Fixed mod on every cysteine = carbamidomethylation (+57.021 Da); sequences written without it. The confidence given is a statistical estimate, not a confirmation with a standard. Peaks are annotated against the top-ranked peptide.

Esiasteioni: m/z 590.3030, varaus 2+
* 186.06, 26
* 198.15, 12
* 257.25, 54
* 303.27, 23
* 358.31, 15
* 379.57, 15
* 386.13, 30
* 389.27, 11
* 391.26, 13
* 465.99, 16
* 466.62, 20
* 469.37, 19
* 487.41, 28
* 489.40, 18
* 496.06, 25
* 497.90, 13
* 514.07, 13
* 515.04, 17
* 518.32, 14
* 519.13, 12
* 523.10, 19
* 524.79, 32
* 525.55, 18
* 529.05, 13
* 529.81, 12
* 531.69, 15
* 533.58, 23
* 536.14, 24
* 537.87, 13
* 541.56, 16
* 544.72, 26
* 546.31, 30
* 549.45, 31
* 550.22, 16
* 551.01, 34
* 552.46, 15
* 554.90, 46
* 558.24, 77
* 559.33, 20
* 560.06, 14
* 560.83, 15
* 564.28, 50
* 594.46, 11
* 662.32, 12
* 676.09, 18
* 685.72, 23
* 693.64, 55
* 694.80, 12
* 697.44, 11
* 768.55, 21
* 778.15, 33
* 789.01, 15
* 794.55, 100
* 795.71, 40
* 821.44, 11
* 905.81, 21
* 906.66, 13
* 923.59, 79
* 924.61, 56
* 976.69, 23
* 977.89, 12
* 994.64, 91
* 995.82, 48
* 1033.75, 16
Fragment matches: 303.27 y3 | 594.46 y5 | 693.64 y6 | 794.55 y7 | 923.59 y8 | 994.64 y9 | 497.90 y9++ | 533.58 y10++ | 186.06 b2 | 257.25 b3 | 386.13 b4 | 487.41 b5 | 1033.75 b10 | 469.37 b5-H2O | 697.44 b7-NH3 | 358.31 a4 | 694.80 y6 iso1 | 795.71 y7 iso1 | 924.61 y8 iso1 | 995.82 y9 iso1
Possible peptides:
  NAAETVQYGVK | 99%
Formula: C51H82N14O18 | Monoisotopic mass: 1178.5932 Da | Error: -1.4 ppm | Intensity explained: 45% | Backbone bonds with an ion: 8 of 10 | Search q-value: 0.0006 | Protein match: Semaphorin-3C (SEMA3C, O42236) | Observed mass: 1178.591 Da | Stretches of unproven order: Q7-Y8, G9-V10

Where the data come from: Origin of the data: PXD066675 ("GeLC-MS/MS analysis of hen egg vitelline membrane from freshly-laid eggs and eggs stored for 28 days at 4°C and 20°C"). The sample derives from Gallus gallus. The study asks how the proteome of the hen egg vitelline membrane changes during 28 days of egg storage at 4 °C and at 20 °C. Membranes from freshly laid eggs and from stored eggs were pooled (six pools of four eggs per condition) and analysed by label-free GeLC-MS/MS in technical triplicate. The sample: strain: Lohmann Tradition laying hens; material: egg vitelline membrane; time: 28 days storage; treatment: storage at 4 °C. Digestion protease: trypsin. Instrument used: LTQ Orbitrap Velos. Expect fragment mass errors of up to 0.5 m/z.